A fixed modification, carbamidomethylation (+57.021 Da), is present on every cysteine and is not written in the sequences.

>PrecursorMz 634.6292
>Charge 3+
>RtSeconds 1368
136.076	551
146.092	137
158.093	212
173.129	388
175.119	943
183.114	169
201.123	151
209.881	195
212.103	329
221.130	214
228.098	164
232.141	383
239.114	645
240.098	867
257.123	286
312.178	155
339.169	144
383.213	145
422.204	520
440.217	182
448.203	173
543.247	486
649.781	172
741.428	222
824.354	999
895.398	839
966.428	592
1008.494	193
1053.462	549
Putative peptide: QQVTFSSASAAGSHCAHR
Conf.: very strong
PTMs: only the fixed ones; Molecular formula: C77H120N28O27S; Monoisotopic mass: 1900.8598 Da; Precursor mass error: +3.1 ppm; Matched intensity: 74%; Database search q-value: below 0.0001; Source protein: NADPH--hemoprotein reductase (BN1205_070320, B9PQP5); Location: 440-457; Protein's organism: Toxoplasma gondii
Ions assigned:
y1-17: 158.093
int VT-28: 173.129
y1: 175.119
int VT-18: 183.114
int VT: 201.123
b2-18: 239.114
b2-17: 240.098
b2: 257.123
y2: 312.178
b3-17: 339.169
y3: 383.213
b4-17: 440.217
y8^2+: 448.203
y4: 543.247
y13^2+: 649.781
y7: 824.354
y8: 895.398
y9: 966.428
y10: 1053.462

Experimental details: Biological source: Toxoplasma gondii RH. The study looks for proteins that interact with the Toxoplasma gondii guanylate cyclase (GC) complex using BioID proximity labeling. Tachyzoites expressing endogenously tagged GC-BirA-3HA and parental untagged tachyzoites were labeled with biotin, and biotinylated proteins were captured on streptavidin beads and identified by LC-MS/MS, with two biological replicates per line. Conditions of this sample: strain: RH; material: tachyzoites (purified from human foreskin fibroblasts); treatment: biotin 160 µM; time: 18 h; medium: D10 medium on human foreskin fibroblasts; extract: streptavidin pull-down of biotinylated proteins, on-bead trypsin digest. Protein cleavage by trypsin. MS instrument: Q Exactive.